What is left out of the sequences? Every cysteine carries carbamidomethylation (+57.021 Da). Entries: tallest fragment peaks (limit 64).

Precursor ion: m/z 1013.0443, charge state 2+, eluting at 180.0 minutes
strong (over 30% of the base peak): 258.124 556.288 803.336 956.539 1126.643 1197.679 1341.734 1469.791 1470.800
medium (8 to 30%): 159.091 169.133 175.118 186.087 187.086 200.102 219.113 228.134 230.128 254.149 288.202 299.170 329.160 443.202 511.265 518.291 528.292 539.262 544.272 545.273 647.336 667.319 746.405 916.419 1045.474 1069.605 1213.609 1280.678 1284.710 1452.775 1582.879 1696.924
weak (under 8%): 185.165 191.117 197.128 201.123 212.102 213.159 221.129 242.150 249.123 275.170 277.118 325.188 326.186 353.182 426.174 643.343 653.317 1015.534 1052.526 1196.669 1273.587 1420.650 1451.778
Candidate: AWANLQGSAGLPLVETEIR
Assignment confidence: secure, 99%
Calculated mass: 2024.0691 Da
Bond coverage: 14 of 18
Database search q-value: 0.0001
Marked peaks:
175.118: y1+ +R
288.202: y2+ +I
518.291: y4+ +TE
647.336: y5+ +E
746.405: y6+ +V
956.539: y8+ +PL
1126.643: y10+ +GL
1197.679: y11+ +A
1284.710: y12+ +S
1341.734: y13+ +G
1469.791: y14+ +Q
1582.879: y15+ +L
1696.924: y16+ +N
258.124: b2+ +AW
329.160: b3+ +A
443.202: b4+ +N
556.288: b5+ +L
1451.778: y14-H2O+
1452.775: y14-NH3+
426.174: b4-NH3+
539.262: b5-NH3+
667.319: b6-NH3+
230.128: a2+
528.292: a5+
185.165: LV-CO internal
186.087: AN internal
213.159: LV internal
228.134: NL internal
242.150: LQ internal
299.170: ANL internal
159.091: imm(W)
1470.800: y14+ isotope

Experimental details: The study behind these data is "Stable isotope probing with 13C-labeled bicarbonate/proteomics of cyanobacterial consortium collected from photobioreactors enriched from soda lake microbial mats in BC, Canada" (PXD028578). Sample details: organism: cyanobacterial consortium (Candidatus Phormidium alkaliphilum with heterotrophic bacteria); material: cell pellet; treatment: 13C-bicarbonate (2% 13C); setting: stirred photobioreactor, 16:8 h light:dark. Peptides were generated by digestion with trypsin. MS2 spectra: HCD, acquired on Q Exactive.